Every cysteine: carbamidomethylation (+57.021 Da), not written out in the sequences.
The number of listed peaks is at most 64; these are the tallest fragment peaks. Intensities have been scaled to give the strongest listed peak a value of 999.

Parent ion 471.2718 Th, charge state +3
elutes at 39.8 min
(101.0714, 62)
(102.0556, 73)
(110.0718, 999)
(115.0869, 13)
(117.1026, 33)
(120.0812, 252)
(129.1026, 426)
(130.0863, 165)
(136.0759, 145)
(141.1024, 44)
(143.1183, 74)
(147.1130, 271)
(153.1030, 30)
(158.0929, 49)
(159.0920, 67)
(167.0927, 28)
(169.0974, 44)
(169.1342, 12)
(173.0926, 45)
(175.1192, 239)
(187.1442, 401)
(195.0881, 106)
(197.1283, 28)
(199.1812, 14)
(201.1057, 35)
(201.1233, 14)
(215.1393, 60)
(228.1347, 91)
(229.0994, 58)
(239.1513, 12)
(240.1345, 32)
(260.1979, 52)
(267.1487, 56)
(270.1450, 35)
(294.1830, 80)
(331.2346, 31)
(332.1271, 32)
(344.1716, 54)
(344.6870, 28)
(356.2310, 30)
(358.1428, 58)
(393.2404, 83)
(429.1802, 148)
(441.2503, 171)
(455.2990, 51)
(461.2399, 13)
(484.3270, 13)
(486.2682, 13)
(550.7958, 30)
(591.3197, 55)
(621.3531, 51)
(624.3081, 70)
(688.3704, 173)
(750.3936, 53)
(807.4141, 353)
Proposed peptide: VQKVPATPMEALK
Posterior probability: 99%
Other candidates: none found
Calculated mass: 1410.7905 Da; Precursor error: +2.2 ppm; Matched intensity: 27%; Cleavages seen: 8 of 12; Precursor neutral mass: 1410.794 Da; Order taken from the database: V1-Q2, P5-T7, M9-E10
Ions assigned: 147.1130 -> y1, 260.1979 -> y2, 331.2346 -> y3, 591.3197 -> y5, 688.3704 -> y6, 344.6870 -> y6^2, 228.1347 -> b2, 356.2310 -> b3, 455.2990 -> b4, 129.1026 -> y1-H2O, 130.0863 -> y1-NH3, 101.0714 -> immonium Q, 102.0556 -> immonium E

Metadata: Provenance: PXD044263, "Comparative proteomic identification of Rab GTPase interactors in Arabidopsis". Source species: Arabidopsis thaliana. Sample details: strain: Col-0; material: roots; treatment: naphthyl acetic acid; dose: 5 µM; time: 3 days after treatment (17 days growth); medium: 0.3x Murashige and Skoog, 1% sucrose, liquid; extract: anti-GFP co-immunoprecipitation of crosslinked microsomes. Protein cleavage by trypsin. Acquisition instrument: Q Exactive.